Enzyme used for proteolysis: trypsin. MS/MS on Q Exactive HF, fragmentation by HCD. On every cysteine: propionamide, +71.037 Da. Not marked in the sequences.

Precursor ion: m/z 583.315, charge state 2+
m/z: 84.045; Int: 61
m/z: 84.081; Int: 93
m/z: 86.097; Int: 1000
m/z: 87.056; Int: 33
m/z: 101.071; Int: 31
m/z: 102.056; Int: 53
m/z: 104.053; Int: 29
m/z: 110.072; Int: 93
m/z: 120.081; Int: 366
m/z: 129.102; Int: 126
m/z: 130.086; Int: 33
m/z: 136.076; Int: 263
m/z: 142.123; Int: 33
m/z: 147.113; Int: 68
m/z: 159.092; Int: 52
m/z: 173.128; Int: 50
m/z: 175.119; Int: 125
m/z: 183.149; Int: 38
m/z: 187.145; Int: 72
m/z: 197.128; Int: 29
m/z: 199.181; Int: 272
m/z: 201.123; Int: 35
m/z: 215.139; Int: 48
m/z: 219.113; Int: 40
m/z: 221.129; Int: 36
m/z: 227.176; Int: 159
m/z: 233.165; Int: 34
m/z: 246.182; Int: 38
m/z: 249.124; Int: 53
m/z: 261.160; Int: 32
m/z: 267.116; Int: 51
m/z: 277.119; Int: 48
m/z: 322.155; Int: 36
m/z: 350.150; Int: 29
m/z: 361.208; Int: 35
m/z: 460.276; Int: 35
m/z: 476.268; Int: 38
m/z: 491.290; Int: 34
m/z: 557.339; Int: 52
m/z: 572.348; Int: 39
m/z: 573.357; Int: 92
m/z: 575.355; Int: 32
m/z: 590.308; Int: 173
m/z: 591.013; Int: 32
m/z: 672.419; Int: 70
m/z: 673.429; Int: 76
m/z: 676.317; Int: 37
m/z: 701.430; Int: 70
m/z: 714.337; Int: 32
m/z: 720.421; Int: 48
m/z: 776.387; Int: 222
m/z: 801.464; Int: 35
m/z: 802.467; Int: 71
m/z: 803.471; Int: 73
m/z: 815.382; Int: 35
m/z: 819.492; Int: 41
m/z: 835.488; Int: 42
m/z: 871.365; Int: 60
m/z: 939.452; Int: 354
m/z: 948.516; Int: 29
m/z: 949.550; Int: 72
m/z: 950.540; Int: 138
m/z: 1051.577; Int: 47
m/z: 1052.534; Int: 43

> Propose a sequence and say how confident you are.
LLYWNMAVR - 99%

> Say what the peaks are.
86.097 is imm L/I, 87.056 is imm N, 104.053 is imm M, 136.076 is imm Y, 159.092 is imm W, 175.119 is y1, 199.181 is a2, 227.176 is b2, 322.155 is int. YW-CO, 350.150 is int. YW, 476.268 is y4, 590.308 is y5, 776.387 is y6, 939.452 is y7, 1052.534 is y8

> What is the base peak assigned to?
The peak at m/z 86.097 comes from imm L/I, that is, the immonium ion of leucine or isoleucine.

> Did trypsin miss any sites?
No site was missed.